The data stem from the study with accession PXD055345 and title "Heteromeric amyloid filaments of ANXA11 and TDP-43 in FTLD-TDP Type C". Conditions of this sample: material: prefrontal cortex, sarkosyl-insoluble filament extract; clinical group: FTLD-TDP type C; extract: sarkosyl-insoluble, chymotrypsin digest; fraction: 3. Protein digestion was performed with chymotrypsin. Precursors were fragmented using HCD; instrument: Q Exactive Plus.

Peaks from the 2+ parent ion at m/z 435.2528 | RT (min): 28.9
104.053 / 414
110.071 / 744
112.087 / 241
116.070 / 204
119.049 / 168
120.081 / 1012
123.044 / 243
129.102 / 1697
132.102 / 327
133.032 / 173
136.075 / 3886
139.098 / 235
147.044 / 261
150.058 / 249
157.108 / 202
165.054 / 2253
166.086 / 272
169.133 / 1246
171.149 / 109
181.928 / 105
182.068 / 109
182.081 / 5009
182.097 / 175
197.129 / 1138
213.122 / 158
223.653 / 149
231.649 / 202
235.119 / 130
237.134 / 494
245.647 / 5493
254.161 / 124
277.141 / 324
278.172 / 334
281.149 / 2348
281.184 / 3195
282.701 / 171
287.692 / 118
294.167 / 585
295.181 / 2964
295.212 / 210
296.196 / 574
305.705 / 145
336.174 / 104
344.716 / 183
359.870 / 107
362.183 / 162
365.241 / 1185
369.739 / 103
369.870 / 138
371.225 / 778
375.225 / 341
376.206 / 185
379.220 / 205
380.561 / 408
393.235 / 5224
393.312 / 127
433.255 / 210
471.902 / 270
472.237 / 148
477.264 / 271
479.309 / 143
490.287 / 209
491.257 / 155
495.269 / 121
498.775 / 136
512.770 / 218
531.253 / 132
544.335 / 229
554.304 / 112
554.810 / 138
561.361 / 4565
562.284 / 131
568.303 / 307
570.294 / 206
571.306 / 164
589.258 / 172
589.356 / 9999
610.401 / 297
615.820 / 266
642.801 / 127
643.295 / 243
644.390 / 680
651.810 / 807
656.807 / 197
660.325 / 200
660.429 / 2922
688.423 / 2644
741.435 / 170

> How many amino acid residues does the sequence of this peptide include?
7 residues long.

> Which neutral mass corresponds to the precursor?
868.491 Da, which is the difference m/z − 1.00728 multiplied by 2.

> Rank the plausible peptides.
RHVPVVY
Assignment confidence: high

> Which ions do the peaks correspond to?
589.356: b5
245.647: b4^2
393.235: b3
182.081: y1
561.361: a5
136.075: imm(Y)
295.181: b5^2
660.429: a6
688.423: b6
281.149: y2
169.133: int VP-CO
365.241: a3
197.129: int VP
110.071: imm(H)
294.167: b2
296.196: int VPV
237.134: b4-NH3^2
375.225: b3-H2O
277.141: b2-NH3
477.264: y4
112.087: imm(R-NH3)
433.255: int HVPV
490.287: b4
376.206: b3-NH3
344.716: b6^2

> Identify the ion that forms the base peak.
For m/z 589.356, the assignment is b5: the first 5 residues (RHVPV), charge 1+.

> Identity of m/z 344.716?
The ion observed at m/z 344.716 is b6^2. It represents the first 6 residues (RHVPVV), charge 2+.

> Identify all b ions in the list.
b2, b3, b4, b5 and b6.